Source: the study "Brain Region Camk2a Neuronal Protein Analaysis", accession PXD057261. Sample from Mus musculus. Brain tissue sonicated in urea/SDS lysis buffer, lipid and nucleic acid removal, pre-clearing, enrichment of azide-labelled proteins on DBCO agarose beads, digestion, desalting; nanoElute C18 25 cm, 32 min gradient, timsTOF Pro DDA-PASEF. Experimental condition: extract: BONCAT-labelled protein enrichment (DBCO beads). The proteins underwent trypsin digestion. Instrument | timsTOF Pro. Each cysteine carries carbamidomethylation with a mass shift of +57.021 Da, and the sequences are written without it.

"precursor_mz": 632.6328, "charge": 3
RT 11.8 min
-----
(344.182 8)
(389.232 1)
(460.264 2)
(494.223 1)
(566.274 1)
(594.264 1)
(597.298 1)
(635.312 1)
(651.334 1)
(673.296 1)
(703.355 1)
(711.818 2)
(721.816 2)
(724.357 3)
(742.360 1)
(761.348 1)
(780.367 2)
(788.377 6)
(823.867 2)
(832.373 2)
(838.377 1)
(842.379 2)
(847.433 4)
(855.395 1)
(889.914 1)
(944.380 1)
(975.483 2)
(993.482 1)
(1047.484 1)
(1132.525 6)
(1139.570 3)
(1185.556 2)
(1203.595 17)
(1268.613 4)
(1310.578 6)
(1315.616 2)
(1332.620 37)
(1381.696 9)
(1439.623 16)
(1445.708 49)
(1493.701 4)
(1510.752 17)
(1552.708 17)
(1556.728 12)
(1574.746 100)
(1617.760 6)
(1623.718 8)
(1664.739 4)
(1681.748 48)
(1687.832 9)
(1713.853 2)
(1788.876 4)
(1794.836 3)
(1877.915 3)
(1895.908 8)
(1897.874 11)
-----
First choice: TLEIEACRGM[+31.9898]NEALEK, speculative
Fragment matches: 344.182 is b3, 703.355 is y6, 832.373 is y14-H2O 2+, 1310.578 is y11, 1439.623 is y12, 1552.708 is y13, 1664.739 is y14-NH3, 1681.748 is y14, 1794.836 is y15